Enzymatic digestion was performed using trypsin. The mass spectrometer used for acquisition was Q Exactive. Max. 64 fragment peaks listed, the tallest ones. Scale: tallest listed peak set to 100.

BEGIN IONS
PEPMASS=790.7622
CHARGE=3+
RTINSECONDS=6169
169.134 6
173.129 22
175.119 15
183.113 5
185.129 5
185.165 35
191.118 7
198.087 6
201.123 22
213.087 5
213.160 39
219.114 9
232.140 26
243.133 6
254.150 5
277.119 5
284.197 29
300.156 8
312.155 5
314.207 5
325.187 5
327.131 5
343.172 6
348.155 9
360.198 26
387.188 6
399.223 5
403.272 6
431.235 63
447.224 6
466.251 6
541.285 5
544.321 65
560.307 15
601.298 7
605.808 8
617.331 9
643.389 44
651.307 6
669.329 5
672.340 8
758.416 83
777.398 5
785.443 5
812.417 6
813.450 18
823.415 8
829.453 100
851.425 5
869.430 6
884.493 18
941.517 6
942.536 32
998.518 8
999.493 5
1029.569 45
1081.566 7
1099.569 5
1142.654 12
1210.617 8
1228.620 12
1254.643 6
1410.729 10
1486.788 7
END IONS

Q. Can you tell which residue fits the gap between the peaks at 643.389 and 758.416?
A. Measured gap 115.027 versus residue mass 115.027: a match to aspartate (D).

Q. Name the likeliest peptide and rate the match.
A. IVAFEGPVAGGTELSLADVIAQGR
Certainty: high

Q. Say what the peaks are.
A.
175.119,y1
232.140,y2
360.198,y3
431.235,y4
544.321,y5
643.389,y6
758.416,y7
829.453,y8
942.536,y9
1029.569,y10
1142.654,y11
1486.788,y15
213.160,b2
284.197,b3
560.307,b5
617.331,b6
813.450,b8
884.493,b9
941.517,b10
1099.569,b12
1228.620,b13
343.172,y3-NH3
1081.566,b12-H2O
1210.617,b13-H2O
1410.729,b15-H2O
185.165,a2
173.129,internal LS-CO
183.113,internal LS-H2O
185.129,internal LA
191.118,internal AF-CO
201.123,internal LS
219.114,internal AF
243.133,internal EL
254.150,internal GPV
277.119,internal FE
300.156,internal LAD
314.207,internal LSL
325.187,internal GPVA
348.155,internal AFE
387.188,internal SLAD
399.223,internal LADV
447.224,internal VAFE

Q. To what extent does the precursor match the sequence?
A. A theoretical m/z of 790.7603 puts the error at +2.4 ppm.

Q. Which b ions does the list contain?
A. b2, b3, b5, b6, b8, b9, b10, b12 and b13.

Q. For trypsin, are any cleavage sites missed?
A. None present.

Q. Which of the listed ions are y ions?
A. y1, y2, y3, y4, y5, y6, y7, y8, y9, y10, y11 and y15.